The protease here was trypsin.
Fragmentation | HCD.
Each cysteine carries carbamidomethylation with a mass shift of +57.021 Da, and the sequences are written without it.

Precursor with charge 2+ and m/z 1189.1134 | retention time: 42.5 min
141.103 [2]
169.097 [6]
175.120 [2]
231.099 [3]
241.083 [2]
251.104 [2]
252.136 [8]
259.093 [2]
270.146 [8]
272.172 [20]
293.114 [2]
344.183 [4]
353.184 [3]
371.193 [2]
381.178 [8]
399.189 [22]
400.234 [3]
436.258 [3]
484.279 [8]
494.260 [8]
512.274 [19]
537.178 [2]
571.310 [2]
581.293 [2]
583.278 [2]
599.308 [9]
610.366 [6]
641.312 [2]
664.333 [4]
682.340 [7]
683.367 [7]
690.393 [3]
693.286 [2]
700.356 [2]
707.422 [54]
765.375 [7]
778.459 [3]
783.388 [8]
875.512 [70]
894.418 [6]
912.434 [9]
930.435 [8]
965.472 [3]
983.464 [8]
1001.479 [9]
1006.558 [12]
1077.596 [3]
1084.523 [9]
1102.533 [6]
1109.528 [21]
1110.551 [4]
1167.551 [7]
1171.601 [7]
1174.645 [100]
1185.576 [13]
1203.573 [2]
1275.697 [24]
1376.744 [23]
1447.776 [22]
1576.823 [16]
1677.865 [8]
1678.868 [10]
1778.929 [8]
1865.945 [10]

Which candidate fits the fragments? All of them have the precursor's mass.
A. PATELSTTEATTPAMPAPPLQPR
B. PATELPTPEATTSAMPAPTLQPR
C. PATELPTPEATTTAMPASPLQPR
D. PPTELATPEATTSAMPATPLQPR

PATELSTTEATTPAMPAPPLQPR, choice A. The matched b and y ions number 27 for A, 8 for B, 9 for C and 4 for D.

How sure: 0.99
Identified fragments: 141.103 -> a2; 169.097 -> b2; 175.120 -> y1; 231.099 -> internal TE; 252.136 -> b3-H2O; 270.146 -> b3; 272.172 -> y2; 344.183 -> internal TEL; 371.193 -> a4; 381.178 -> b4-H2O; 399.189 -> b4; 400.234 -> y3; 436.258 -> internal PPLQ; 484.279 -> a5; 494.260 -> b5-H2O; 512.274 -> b5; 571.310 -> a6; 581.293 -> b6-H2O; 599.308 -> b6; 610.366 -> y5; 682.340 -> b7-H2O; 690.393 -> y6-NH3; 700.356 -> b7; 707.422 -> y6; 778.459 -> y7; 783.388 -> b8-H2O; 875.512 -> y8; 912.434 -> b9-H2O; 930.435 -> b9; 983.464 -> b10-H2O; 1001.479 -> b10; 1006.558 -> y9; 1077.596 -> y10; 1084.523 -> b11-H2O; 1102.533 -> b11; 1174.645 -> y11; 1185.576 -> b12-H2O; 1203.573 -> b12; 1275.697 -> y12; 1376.744 -> y13; 1447.776 -> y14; 1576.823 -> y15; 1677.865 -> y16; 1678.868 -> y16 iso1; 1778.929 -> y17; 1865.945 -> y18